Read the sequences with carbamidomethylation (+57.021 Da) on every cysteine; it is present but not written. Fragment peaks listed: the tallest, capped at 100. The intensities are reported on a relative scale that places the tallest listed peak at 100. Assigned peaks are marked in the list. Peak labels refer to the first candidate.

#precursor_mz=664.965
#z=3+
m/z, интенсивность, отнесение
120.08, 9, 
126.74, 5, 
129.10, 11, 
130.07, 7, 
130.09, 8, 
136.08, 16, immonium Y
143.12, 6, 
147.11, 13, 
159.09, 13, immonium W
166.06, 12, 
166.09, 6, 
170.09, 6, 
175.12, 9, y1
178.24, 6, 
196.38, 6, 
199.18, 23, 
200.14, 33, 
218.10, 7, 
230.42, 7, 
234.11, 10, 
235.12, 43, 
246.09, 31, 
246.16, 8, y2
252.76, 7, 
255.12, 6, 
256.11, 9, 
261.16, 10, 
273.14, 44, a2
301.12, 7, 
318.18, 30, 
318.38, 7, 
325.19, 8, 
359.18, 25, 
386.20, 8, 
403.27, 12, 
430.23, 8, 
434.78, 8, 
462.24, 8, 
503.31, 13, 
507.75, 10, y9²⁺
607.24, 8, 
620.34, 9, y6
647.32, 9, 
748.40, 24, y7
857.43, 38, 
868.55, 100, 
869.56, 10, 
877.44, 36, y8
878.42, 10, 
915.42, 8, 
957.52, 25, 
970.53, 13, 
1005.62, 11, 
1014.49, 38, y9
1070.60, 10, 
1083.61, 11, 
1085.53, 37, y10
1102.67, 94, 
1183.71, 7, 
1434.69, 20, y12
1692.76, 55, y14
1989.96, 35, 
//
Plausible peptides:
- NWEEYWAHEQSISSAR: 99%
Theoretical neutral mass: 1991.8762 Da | Bonds covered: 9 of 15 | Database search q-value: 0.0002 | Species: Trichoplusia ni | Precursor neutral mass: 1991.873 Da | Residues whose order the peaks leave open: N1-W2, Y5-W6, S11-S14

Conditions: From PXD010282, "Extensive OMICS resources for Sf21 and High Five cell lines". The study's record names Spodoptera frugiperda and Trichoplusia ni. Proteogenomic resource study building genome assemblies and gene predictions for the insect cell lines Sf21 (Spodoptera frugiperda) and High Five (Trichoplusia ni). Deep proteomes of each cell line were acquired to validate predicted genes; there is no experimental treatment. Experimental condition: strain: High Five; material: cells; extract: tryptic peptides, high pH reversed-phase prefractionated; method: MaxQuant Andromeda peak list, HCD FTMS. Peptides were generated by digestion with trypsin. Where isotope peaks gave a fragment's charge, it was converted to its singly charged m/z.